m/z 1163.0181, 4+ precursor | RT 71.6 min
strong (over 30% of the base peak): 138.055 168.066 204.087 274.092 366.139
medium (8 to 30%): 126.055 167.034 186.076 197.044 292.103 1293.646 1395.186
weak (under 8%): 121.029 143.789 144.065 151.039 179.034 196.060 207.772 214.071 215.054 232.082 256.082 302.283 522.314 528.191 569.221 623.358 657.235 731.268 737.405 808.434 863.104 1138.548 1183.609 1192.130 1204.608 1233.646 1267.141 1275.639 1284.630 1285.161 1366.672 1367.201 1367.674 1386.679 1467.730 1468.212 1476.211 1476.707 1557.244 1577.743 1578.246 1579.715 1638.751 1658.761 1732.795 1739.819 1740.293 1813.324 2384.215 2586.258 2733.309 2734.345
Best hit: LGLSFNSISAVDNGSLANTPHLR plus an N-glycan near 2264 Da; its composition is open, taking the precursor as the M+2 isotope peak
Posterior probability: 90%
Competing matches: n/a
Fragment ions:
138.055,oxonium HexNAc fragment
144.065,oxonium HexNAc fragment
168.066,oxonium HexNAc-2H2O
186.076,oxonium HexNAc-H2O
204.087,oxonium HexNAc
366.139,oxonium HexHexNAc
522.314,y4
528.191,oxonium Hex2HexNAc
623.358,y5
737.405,y6
808.434,y7
1192.130,Y0(2+)
1204.608,b12
1293.646,Y1(2+)
1366.672,Y1+Fuc(2+)
1395.186,Y2(2+)
1468.212,Y2+Fuc(2+)
1476.211,Y3(2+)
1476.707,Y3(2+) M+1
1557.244,Y4(2+)

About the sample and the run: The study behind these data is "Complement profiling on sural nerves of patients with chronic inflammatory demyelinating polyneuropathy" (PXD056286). The sample originates from Homo sapiens. Conditions of this sample: material: sural nerve. Digestion was done with trypsin. MS instrument: Q Exactive HF | fragmentation: HCD.